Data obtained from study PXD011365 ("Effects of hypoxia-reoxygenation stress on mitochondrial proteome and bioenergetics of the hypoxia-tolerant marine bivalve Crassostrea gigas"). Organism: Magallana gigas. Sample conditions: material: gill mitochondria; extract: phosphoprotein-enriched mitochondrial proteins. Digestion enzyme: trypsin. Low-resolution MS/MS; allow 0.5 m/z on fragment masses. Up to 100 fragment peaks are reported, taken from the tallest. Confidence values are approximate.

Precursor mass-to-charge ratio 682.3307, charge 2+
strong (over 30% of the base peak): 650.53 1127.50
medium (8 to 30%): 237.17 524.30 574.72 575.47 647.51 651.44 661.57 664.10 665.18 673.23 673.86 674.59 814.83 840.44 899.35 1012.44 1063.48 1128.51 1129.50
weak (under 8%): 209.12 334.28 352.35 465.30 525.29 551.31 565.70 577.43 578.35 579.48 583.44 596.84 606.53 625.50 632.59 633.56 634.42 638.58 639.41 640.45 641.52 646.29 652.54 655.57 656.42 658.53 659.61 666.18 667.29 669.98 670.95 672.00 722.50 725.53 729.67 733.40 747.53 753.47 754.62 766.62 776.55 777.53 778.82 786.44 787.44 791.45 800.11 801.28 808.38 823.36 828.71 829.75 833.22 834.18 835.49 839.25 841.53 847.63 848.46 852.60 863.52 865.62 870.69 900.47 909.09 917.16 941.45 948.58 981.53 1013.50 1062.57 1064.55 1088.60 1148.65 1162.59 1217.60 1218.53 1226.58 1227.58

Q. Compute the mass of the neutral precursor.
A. Applying (m/z − 1.00728) × 2 yields 1362.647 Da.

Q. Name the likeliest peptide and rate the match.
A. HVDILM[Oxidation]DTFEK
ID confidence: near certain, 99%

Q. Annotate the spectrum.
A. a2 at 209.12; b2 at 237.17; b4 at 465.30; y4 at 524.30; y4 isotope at 525.29; b5 at 578.35; parent-H2O²⁺ at 673.23; b7 at 840.44; b7 isotope at 841.53; y7 at 899.35; y7 isotope at 900.47; b8 at 941.45; y8 at 1012.44; y8 isotope at 1013.50; b9 at 1088.60; y9 at 1127.50; y9 isotope at 1128.51; b10 at 1217.60; b10 isotope at 1218.53; y10 at 1226.58; y10 isotope at 1227.58

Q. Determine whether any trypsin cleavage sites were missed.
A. Zero.

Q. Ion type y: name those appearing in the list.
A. y4, y7, y8, y9 and y10.

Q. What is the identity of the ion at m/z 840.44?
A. Peak at m/z 840.44, assigned b7: the first 7 residues (HVDILMD), charge 1+.